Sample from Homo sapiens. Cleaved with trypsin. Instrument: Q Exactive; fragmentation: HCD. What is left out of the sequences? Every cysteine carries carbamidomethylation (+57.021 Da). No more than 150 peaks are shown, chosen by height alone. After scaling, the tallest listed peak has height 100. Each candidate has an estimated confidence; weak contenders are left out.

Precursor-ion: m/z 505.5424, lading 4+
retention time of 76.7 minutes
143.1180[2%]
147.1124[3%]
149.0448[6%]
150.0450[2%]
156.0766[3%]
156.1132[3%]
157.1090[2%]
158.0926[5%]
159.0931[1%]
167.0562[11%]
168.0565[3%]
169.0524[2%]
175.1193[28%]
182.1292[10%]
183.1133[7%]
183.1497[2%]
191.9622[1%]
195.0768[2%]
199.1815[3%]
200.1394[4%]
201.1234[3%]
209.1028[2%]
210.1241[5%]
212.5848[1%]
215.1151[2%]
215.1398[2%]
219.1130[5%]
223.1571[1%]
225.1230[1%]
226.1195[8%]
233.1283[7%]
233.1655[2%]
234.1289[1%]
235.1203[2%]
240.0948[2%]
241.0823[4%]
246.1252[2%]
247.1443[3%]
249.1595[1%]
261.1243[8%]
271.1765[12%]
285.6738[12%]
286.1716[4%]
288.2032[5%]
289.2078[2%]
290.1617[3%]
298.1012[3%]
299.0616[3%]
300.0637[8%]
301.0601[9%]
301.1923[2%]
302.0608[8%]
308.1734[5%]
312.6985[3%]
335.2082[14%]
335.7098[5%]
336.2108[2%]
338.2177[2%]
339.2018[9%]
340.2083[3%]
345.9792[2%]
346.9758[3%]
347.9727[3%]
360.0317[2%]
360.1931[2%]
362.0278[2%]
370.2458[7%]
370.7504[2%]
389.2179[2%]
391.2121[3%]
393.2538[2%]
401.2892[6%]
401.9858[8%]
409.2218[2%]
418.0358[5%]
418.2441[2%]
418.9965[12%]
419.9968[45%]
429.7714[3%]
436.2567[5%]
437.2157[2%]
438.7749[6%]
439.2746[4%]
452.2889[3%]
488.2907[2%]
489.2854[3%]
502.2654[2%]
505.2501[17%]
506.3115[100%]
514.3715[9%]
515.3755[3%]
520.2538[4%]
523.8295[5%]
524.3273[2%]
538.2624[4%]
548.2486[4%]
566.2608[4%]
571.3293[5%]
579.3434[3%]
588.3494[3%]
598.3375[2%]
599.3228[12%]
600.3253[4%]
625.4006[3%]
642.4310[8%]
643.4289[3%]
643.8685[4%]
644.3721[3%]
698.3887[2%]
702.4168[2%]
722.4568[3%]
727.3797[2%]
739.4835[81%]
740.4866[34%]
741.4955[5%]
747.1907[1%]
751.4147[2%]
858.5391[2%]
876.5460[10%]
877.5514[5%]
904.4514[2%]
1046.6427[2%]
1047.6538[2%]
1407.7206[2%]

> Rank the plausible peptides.
QVKPYVEEGLHPQIIIR [99%]

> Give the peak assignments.
y6 at 739.4835, y6 M+1 at 740.4866, y1 at 175.1193, b5-NH3 at 599.3228, y2-NH3 at 271.1765, y7 at 876.5460, b3-NH3 at 339.2018, y4 at 514.3715, int PQ at 226.1195, int PY at 261.1243, y5 at 642.4310, int PY-CO at 233.1283, y6 2+ at 370.2458, y3 at 401.2892, y7 2+ at 438.7749, y6 M+2 at 741.4955, b2-H2O at 210.1241, int GLH at 308.1734, y2 at 288.2032, y7 M+1 at 877.5514, b4-NH3 at 436.2567, y1-NH3 at 158.0926, y9 2+ at 523.8295, b5-NH3 M+1 at 600.3253, y11-H2O 2+ at 643.8685, a2 at 200.1394, y7 2+ M+1 at 439.2746, int PQII at 452.2889, y4 M+1 at 515.3755, y11-H2O 2+ M+1 at 644.3721, y6-NH3 at 722.4568, y10 2+ at 588.3494, y5-NH3 at 625.4006, y10-H2O 2+ at 579.3434, b3-NH3 M+1 at 340.2083, y5 M+1 at 643.4289, int KPY at 389.2179, int PYV at 360.1931, b6-NH3 at 698.3887, y6 2+ M+1 at 370.7504, int VKPY at 488.2907, y9 2+ M+1 at 524.3273, b5-H2O at 598.3375, int EGLH at 437.2157, y9 M+1 at 1047.6538, y9 at 1046.6427, b3-H2O at 338.2177, y1-H2O at 157.1090, int HP at 235.1203, y2 M+1 at 289.2078, int PY-CO M+1 at 234.1289